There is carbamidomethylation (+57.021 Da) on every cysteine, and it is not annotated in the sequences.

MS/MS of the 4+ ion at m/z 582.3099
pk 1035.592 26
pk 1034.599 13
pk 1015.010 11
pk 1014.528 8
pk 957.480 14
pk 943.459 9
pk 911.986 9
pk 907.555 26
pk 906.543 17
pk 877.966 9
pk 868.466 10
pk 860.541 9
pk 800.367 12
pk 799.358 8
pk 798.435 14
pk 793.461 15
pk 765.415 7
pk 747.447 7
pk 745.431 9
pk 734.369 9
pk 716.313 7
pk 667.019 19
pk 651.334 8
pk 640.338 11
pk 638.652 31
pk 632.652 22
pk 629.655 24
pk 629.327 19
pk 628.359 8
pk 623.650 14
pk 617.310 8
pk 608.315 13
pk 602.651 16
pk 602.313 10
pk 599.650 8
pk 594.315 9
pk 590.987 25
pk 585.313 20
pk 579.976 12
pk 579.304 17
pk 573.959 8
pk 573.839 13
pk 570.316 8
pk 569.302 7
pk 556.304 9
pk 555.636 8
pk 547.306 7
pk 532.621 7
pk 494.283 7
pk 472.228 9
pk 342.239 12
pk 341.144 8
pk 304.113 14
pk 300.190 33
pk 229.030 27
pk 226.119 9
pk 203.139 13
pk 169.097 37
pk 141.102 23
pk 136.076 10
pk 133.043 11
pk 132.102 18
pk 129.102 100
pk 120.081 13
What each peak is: y1 = 132.102; immonium C(cam) = 133.043; b3-18^2+ = 141.102; b2-17 = 169.097; y2 = 203.139; y3 = 300.190; PQD internal = 341.144; b13^3+ = 494.283; b14^3+ = 532.621; b15^3+ = 556.304; b16^3+ = 585.313; b11^2+ = 628.359; b17^3+ = 638.652; b14^2+ = 798.435; b16-18^2+ = 868.466; b17^2+ = 957.480; y18^2+ = 1014.528
Best candidate: KGLELRSQQSKPQDASCLPAL (prob. 99%)
Mods: only the fixed ones; Elemental formula: C98H168N30O33S; Theoretical neutral mass: 2325.2111 Da; Matched intensity: 28%; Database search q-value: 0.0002; Protein's organism: Homo sapiens; Observed mass: 2325.210 Da; Order not shown by the fragments: K1-L3, E4-K11, P12-Q13

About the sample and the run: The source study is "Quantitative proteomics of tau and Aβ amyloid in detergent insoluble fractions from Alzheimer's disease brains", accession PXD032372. The sample was sourced from Homo sapiens. Sample details: material: frontal cortex; clinical group: Alzheimer's disease. Proteolysis: Lys-N. Data were collected with HCD fragmentation on Orbitrap Eclipse.